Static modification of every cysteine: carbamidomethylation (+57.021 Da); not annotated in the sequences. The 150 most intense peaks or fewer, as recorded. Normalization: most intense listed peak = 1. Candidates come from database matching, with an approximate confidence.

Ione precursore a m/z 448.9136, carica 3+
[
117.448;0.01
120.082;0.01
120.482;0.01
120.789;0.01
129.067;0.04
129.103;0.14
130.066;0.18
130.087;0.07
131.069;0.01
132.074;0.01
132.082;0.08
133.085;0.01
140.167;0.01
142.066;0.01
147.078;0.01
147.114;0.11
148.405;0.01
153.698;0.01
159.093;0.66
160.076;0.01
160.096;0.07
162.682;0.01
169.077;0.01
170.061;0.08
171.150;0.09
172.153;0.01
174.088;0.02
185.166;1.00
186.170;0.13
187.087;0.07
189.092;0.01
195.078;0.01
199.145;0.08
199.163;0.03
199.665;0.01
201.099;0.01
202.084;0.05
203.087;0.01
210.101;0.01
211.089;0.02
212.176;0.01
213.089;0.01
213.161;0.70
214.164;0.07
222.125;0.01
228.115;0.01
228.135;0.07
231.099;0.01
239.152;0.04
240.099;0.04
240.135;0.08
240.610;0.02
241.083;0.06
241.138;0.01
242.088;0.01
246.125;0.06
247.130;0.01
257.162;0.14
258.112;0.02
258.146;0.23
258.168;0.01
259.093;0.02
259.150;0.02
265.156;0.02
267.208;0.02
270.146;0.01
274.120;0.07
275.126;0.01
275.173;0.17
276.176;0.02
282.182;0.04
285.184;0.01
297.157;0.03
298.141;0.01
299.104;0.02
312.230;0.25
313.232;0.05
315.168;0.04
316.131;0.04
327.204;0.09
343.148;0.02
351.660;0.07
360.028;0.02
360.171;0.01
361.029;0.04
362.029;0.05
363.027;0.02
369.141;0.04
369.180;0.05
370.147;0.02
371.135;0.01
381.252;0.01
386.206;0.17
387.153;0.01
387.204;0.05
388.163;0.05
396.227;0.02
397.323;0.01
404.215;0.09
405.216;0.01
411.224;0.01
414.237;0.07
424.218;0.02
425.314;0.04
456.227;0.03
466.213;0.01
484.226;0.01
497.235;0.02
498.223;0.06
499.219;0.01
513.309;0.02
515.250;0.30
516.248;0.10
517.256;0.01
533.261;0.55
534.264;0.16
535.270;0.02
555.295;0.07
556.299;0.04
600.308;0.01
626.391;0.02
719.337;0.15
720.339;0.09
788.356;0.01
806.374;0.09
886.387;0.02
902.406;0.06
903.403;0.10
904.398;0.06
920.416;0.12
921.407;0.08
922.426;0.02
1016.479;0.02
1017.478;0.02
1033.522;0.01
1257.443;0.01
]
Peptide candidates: {"LVVINSWEEQK": 0.99}
Calculated monoisotopic mass: 1343.7085 Da | Mass error: +7.8 ppm | From protein: Asialoglycoprotein receptor 2 (ASGR2, P07307) | Protein positions: 212-222 | Organism: Homo sapiens | Precursor neutral mass: 1343.719 Da | Residues whose order the peaks leave open: L1-V2
What each peak is: 147.114 -> y1, 275.173 -> y2, 404.215 -> y3, 533.261 -> y4, 719.337 -> y5, 360.171 -> y5(2+), 806.374 -> y6, 920.416 -> y7, 213.161 -> b2, 312.230 -> b3, 425.314 -> b4, 626.391 -> b6, 129.103 -> y1-H2O, 130.087 -> y1-NH3, 257.162 -> y2-H2O, 258.146 -> y2-NH3, 386.206 -> y3-H2O, 515.250 -> y4-H2O, 351.660 -> y5-NH3(2+), 788.356 -> y6-H2O, 902.406 -> y7-H2O, 1016.479 -> y8-NH3, 185.166 -> a2, 397.323 -> a4, 171.150 -> int(VV-CO), 174.088 -> int(NS-CO), 199.145 -> int(VV), 202.084 -> int(NS), 228.135 -> int(IN), 231.099 -> int(EE-CO), 240.099 -> int(EQ-H2O), 241.083 -> int(EE-H2O), 246.125 -> int(SW-CO), 258.112 -> int(EQ), 259.093 -> int(EE), 274.120 -> int(SW), 297.157 -> int(INS-H2O), 315.168 -> int(INS), 316.131 -> int(WE), 327.204 -> int(VIN), 369.141 -> int(EEQ-H2O), 387.153 -> int(EEQ), 388.163 -> int(NSW), 414.237 -> int(VINS), 159.093 -> immonium W, 160.096 -> immonium W iso1, 172.153 -> int(VV-CO) iso1, 186.170 -> a2 iso1, 203.087 -> int(NS) iso1, 214.164 -> b2 iso1, 242.088 -> int(EE-H2O) iso1, 247.130 -> int(SW-CO) iso1, 258.168 -> y2-H2O iso1, 259.150 -> y2-NH3 iso1, 275.126 -> int(SW) iso1, 276.176 -> y2 iso1, 313.232 -> b3 iso1, 405.216 -> y3 iso1, 534.264 -> y4 iso1, 535.270 -> y4 iso2, 720.339 -> y5 iso1, 1017.478 -> y8-NH3 iso1

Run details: The material is from Homo sapiens. Peptide fragmentation: HCD.